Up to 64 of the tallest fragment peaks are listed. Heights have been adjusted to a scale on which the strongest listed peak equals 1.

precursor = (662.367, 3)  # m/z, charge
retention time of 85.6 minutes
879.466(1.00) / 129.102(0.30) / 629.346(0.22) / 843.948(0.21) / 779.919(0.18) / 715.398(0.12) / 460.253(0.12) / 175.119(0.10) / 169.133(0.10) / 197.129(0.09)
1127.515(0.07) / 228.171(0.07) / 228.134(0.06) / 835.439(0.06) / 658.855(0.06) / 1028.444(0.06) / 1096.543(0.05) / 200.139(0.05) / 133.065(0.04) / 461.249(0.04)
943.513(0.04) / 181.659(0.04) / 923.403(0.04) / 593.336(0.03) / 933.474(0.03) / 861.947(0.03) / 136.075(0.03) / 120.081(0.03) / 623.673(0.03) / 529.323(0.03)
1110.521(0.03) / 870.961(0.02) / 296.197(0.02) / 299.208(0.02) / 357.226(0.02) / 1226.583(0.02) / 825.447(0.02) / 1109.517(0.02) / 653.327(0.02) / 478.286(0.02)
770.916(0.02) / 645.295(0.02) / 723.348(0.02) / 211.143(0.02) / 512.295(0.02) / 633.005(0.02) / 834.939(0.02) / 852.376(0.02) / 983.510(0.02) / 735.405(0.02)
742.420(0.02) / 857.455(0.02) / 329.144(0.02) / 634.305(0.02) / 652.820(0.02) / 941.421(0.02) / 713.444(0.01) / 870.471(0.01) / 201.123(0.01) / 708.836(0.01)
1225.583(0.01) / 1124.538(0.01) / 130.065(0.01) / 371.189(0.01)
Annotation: y1 +R at 175.119, y4 +PTR at 529.323, y6 +IA at 713.444, y6++ at 357.226, y8++ +LE at 478.286, y10++ +TE at 593.336, y11++ +M at 658.855, y12++ +I at 715.398, y13++ +E at 779.919, y14++ +Q at 843.948, y15++ +A at 879.466, y16++ +K at 943.513, y16+++ at 629.346, b2 +VK at 228.171, b3 +A at 299.208, y4-NH3 at 512.295, y13-H2O++ at 770.916, y14-H2O++ at 834.939, y14-NH3++ at 835.439, y15-NH3++ at 870.961, b2-NH3 at 211.143, internal-KA at 200.139, internal-AQE at 329.144
Peptide: VKAQEIMTELEIAPTRR [very strong]
Modifications: none; Chemical formula: C85H149N25O27S; Intensity explained: 60%; Cleavages seen: 11 of 16; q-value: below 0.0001; From protein: Integration host factor (mihF, P71658); Location: 70-86; Protein's organism: Mycobacterium tuberculosis

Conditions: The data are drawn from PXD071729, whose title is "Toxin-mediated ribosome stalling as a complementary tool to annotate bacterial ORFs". Biological source: Mycobacterium tuberculosis H37Rv. Enzyme: trypsin. Acquisition was done on Orbitrap Eclipse.